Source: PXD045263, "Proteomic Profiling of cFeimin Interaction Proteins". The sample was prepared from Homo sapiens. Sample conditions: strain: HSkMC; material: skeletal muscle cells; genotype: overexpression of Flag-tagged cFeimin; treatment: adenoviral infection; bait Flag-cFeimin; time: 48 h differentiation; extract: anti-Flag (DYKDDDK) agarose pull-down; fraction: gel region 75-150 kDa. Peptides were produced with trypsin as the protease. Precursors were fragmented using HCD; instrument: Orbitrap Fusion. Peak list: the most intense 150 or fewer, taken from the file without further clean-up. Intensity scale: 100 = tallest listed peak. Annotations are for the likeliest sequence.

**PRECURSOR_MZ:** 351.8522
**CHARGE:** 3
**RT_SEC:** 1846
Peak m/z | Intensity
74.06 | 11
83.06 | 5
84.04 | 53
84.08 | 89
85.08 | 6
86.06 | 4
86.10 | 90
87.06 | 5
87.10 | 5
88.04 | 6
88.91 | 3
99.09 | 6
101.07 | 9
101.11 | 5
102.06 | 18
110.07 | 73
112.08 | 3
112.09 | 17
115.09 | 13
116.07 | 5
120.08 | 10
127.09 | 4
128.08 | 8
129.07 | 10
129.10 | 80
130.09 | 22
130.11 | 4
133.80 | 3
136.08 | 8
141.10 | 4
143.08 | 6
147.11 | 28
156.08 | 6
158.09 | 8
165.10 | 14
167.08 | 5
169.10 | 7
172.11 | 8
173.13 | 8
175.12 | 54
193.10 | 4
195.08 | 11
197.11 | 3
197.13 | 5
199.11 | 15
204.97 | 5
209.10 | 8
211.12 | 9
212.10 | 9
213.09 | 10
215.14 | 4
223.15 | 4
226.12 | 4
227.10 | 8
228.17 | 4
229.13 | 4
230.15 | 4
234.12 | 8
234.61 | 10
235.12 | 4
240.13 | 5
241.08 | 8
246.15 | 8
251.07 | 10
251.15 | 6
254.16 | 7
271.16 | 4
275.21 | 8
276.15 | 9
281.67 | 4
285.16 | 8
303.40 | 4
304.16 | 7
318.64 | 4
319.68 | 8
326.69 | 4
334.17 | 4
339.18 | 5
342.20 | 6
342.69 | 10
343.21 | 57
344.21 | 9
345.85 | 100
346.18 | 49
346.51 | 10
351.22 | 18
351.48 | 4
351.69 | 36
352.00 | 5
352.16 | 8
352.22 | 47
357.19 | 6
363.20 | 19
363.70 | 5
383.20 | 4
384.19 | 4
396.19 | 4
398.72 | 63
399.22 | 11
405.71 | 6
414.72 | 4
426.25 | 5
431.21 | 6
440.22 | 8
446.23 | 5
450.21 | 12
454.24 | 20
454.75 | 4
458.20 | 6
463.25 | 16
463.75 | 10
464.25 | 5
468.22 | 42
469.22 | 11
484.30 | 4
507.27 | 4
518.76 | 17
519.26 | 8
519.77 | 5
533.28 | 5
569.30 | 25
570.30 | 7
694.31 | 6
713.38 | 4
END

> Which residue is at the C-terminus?
R, arginine.

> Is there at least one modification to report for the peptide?
Modifications to report: none.

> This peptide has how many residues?
The peptide has 9 residues.

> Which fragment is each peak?
175.12 → y1 +R
246.15 → y2 +A
343.21 → y3 +P
172.11 → y3(2+)
569.30 → y5 +PE
285.16 → y5(2+)
363.20 → y6(2+) +R
398.72 → y7(2+) +A
463.25 → y8(2+) +E
440.22 → b8(2+)
158.09 → y1-NH3
229.13 → y2-NH3
454.24 → y4-H2O
276.15 → y5-H2O(2+)
241.08 → b2-NH3
468.22 → b4-NH3
234.12 → b4-H2O(2+)
234.61 → b4-NH3(2+)
694.31 → b6-NH3
396.19 → b7-NH3(2+)
431.21 → b8-H2O(2+)
101.07 → a1
345.85 → prec-H2O(3+)
339.18 → EAR-H2O internal
357.19 → EAR internal
383.20 → RPE internal
84.04 → imm(E-H2O)
102.06 → imm(E)
112.09 → imm(R-NH3)
235.12 → b4-NH3(2+) iso1
344.21 → y3 iso1
346.18 → prec-H2O(3+) iso1
363.70 → y6(2+) iso1
399.22 → y7(2+) iso1
463.75 → y8(2+) iso1
464.25 → y8(2+) iso2
469.22 → b4-NH3 iso1

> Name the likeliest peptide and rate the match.
QEARPEPAR
Match confidence: secure, 99%

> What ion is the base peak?
m/z 345.85, ion prec-H2O(3+), the whole peptide after loss of water.